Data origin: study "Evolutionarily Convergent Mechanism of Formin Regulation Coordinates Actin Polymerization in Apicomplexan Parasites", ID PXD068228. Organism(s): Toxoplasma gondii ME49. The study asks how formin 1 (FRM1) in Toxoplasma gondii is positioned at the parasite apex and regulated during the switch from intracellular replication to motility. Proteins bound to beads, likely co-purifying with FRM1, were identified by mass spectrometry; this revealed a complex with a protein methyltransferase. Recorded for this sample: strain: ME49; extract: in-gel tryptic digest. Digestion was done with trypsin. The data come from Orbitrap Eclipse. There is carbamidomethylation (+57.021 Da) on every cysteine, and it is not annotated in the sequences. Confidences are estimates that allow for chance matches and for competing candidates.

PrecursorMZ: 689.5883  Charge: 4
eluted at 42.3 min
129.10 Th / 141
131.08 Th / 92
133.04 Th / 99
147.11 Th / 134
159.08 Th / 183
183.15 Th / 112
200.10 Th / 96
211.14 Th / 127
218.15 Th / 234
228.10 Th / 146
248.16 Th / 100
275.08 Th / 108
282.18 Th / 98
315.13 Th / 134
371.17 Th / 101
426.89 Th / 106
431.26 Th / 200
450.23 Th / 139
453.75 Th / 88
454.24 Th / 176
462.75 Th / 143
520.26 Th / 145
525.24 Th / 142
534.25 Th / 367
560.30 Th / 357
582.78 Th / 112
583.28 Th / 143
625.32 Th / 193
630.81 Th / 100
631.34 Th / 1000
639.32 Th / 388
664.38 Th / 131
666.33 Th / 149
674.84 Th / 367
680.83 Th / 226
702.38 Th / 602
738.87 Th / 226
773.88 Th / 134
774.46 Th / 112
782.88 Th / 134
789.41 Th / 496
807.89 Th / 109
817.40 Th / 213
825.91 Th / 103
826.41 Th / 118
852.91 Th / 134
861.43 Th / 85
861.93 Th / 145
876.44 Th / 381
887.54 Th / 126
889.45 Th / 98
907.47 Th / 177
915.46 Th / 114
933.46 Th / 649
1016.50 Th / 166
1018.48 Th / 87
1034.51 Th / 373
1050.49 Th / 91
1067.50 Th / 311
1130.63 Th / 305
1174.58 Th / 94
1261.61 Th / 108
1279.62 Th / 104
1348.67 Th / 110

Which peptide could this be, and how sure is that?
  EKGHVLENCPLAQSSATGSSAAENVAK [98%]

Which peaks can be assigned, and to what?
* 147.11 = y1
* 218.15 = y2
* 431.26 = y4
* 560.30 = y5
* 631.34 = y6
* 702.38 = y7
* 789.41 = y8
* 876.44 = y9
* 933.46 = y10
* 1034.51 = y11
* 1279.62 = y14
* 664.38 = b6
* 907.47 = b8
* 454.24 = b8^2
* 1067.50 = b9
* 534.25 = b9^2
* 582.78 = b10^2
* 639.32 = b11^2
* 1348.67 = b12
* 674.84 = b12^2
* 450.23 = b12^3
* 738.87 = b13^2
* 825.91 = b15^2
* 861.43 = b16^2
* 129.10 = y1-18
* 915.46 = y10-18
* 1016.50 = y11-18
* 1174.58 = y13-18
* 1261.61 = y14-18
* 889.45 = b8-18
* 525.24 = b9-18^2
* 630.81 = b11-17^2
* 666.33 = b12-17^2
* 817.40 = b15-17^2
* 852.91 = b16-17^2
* 1018.48 = b20-18^2
* 131.08 = SA-28 internal
* 159.08 = SA internal
* 183.15 = PL-28 internal
* 200.10 = AQ internal
* 211.14 = PL internal
* 275.08 = NC internal
* 282.18 = PLA internal
* 315.13 = AEN internal
* 371.17 = CPL internal
* 133.04 = imm C(cam)
* 583.28 = b10^2 M+1
* 826.41 = b15^2 M+1
* 861.93 = b16^2 M+1

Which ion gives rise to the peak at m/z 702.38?
The peak at m/z 702.38 is y7: the last 7 residues (AAENVAK), charge 1+.

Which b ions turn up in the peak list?
b6, b8, b9, b10, b11, b12, b13, b15 and b16.

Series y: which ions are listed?
y1, y2, y4, y5, y6, y7, y8, y9, y10, y11 and y14.